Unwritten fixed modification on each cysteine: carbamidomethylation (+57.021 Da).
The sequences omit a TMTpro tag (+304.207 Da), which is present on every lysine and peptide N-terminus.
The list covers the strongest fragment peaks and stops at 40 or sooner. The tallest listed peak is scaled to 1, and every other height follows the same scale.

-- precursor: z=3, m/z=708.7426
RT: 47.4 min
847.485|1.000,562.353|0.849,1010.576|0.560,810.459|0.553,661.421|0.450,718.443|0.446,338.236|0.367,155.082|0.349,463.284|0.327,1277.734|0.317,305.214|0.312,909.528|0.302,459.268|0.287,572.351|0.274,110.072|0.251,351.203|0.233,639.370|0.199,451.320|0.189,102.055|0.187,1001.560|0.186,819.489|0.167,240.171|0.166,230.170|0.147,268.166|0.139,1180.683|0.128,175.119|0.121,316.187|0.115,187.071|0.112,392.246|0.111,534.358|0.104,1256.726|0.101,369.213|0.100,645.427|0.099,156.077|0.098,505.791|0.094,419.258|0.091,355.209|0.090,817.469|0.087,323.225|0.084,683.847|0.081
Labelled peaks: y1 175.119 | y4 459.268 | y5 572.351 | y6^2 355.209 | y7 810.459 | y8 909.528 | y9 1010.576 | y9^2 505.791 | y11 1180.683 | y12 1277.734 | y12^2 639.370 | b1 392.246 | b2 463.284 | b3 562.353 | b4 661.421 | b5 718.443 | b6 847.485 | b8 1001.560 | a3 534.358 | a6 819.489 | int PG 155.082 | int GE 187.071 | int PGI 268.166 | int PGIT 369.213 | imm. E 102.055 | imm. H 110.072 | tag ion 305.214
Candidate: SAVVGEPGITVTHLAVNR
Chance of being right: 99%
Calculated mass: 2123.2023 Da
Precursor mass error: +1.7 ppm
Share of listed intensity explained: 81%
Bonds covered: 15 of 17
Protein's organism: Homo sapiens

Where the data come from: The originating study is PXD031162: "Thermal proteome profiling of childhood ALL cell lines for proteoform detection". The sample originates from Homo sapiens. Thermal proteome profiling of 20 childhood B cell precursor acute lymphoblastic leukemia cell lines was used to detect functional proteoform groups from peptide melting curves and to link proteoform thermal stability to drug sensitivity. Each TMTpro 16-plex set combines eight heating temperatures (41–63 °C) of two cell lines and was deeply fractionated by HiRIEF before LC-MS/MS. Recorded for this sample: material: cells; health: childhood B cell precursor acute lymphoblastic leukemia; extract: soluble protein after heat treatment; fraction: 55. Digestion protease: trypsin. The instrument in this experiment was Q Exactive HF; ions were fragmented by HCD.